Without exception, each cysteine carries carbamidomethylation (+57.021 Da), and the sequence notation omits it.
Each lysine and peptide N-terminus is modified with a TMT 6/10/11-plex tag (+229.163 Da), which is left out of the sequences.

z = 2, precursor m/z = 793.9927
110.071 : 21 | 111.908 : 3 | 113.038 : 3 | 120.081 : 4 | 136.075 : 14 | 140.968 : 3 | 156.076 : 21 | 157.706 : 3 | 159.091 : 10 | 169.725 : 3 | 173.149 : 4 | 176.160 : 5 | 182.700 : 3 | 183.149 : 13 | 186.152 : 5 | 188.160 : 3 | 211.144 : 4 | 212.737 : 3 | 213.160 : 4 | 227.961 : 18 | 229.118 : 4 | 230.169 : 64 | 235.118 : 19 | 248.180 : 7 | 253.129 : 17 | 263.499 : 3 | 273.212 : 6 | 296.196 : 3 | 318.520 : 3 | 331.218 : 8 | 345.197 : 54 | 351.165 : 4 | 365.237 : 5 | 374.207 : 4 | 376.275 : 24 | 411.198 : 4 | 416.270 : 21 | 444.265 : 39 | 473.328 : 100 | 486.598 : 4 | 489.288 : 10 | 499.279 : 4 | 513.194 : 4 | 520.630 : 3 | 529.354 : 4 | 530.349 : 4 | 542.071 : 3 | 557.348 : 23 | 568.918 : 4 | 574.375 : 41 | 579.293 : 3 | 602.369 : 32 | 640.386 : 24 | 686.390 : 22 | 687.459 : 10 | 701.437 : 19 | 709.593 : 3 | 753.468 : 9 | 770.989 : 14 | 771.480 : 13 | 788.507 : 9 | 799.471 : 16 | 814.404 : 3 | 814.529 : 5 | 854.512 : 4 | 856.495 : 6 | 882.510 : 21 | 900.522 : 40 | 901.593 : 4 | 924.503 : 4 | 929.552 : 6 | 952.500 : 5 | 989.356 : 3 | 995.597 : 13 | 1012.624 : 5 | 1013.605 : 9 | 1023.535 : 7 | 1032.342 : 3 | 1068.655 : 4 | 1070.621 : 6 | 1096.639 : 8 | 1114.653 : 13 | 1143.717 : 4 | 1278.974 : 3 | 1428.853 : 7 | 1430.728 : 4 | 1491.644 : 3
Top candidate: DVLT[+27.9949]ITLTPK
Estimated confidence: 0.90
Chemical formula: C67[13C]8H129N13[15N]2O21 | Calculated monoisotopic mass: 1585.9697 Da | Error: +0.8 ppm | Cleavages seen: 9 of 9 | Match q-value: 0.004 | Residues the ladder does not order: none
Ion assignments:
- 376.275: y1
- 473.328: y2
- 574.375: y3
- 687.459: y4
- 788.507: y5
- 901.593: y6
- 1143.717: y8
- 345.197: b1
- 444.265: b2
- 557.348: b3
- 686.390: b4
- 799.471: b5
- 900.522: b6
- 1013.605: b7
- 1114.653: b8
- 771.480: y5-NH3
- 1012.624: y7-H2O
- 882.510: b6-H2O
- 995.597: b7-H2O
- 1096.639: b8-H2O
- 416.270: a2
- 529.354: a3
- 213.160: VL internal
- 230.169: cleaved tag

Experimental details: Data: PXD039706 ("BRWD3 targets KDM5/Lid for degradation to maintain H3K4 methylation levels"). The sample was prepared from Drosophila melanogaster. Sample conditions: material: embryos; time: 18-24 h after egg laying; extract: anti-HA immunoprecipitation; mixed conditions: BRWD3-HA IP and Oregon-R control IP, 3 replicates each. Protein digestion was performed with trypsin. Which instrument and fragmentation? Orbitrap Fusion and HCD.